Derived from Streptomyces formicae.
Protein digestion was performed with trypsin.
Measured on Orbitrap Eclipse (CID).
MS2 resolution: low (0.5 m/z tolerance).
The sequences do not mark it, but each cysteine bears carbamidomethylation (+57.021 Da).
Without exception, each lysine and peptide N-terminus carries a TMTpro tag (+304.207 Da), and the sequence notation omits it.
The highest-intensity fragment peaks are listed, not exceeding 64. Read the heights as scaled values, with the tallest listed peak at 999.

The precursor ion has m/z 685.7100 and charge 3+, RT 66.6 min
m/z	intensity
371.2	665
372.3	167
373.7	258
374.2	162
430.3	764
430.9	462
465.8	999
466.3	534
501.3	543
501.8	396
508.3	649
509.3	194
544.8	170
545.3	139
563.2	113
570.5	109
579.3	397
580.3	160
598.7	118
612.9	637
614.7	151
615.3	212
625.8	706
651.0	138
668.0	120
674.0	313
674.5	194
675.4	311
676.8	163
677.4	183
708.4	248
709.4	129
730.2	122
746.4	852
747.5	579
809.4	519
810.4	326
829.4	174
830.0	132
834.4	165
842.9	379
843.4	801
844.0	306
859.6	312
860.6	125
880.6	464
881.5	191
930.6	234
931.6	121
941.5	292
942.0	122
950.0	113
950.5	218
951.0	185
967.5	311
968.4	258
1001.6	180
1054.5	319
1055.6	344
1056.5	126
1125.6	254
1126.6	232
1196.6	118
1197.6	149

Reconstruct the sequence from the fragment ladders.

From precursor m/z 685.7100 and charge 3+, the neutral mass comes to 2054.108 Da.

Take water plus a proton (19.018) as the start and read the y series from the C-terminus:
y 371.2: +352.2 = a gap of unknown composition
y 508.3: +137.1 = H
y 579.3: +71.0 = A
y 708.4: +129.1 = E
y 809.4: +101.0 = T
y 880.6: +71.2 = A
y 967.5: +86.9 = S
y 1054.5: +87.0 = S
y 1125.6: +71.1 = A
y 1196.6: +71.0 = A
Subtracting the last y ion from MH+: 858.5 = a gap of unknown composition

For the b series, read from the N-terminus and start from a proton (1.007):
b 675.4: +674.4 = a gap of unknown composition
b 746.4: +71.0 = A
b 859.6: +113.2 = L/I
b 930.6: +71.0 = A
b 1001.6: +71.0 = A

Putting the steps together: <gap 674.4>ALAASSATEAH<gap 352.2>. This is not a full sequence. Mass does not tell L from I, so L stands for either.

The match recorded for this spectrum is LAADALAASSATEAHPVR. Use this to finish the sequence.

(tmtpro)-LAAD accounts for the 674.4 gap (calc. 674.392).
PVR accounts for the 352.2 gap (calc. 352.222).
Its calculated mass is 2054.108 Da, and the precursor gives 2054.108.

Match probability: 99%
Annotated peaks: b5 746.4; y3 371.2; y4 508.3; y7 809.4; y8 880.6; y5 579.3; b15++ 842.9; y7 13C 810.4; y10 1054.5; b6 859.6; b4 675.4; y9 967.5; y11 1125.6; y6 708.4; b7 930.6; y9-NH3 950.5; b12++ 674.5; y4 13C 509.3; y8 13C 881.5; b8 1001.6; b9++ 544.8; y3 13C 372.3; y5 13C 580.3; y6 13C 709.4; b6 13C 860.6; b7 13C 931.6; y12++ 598.7; y12 1196.6; y11++ 563.2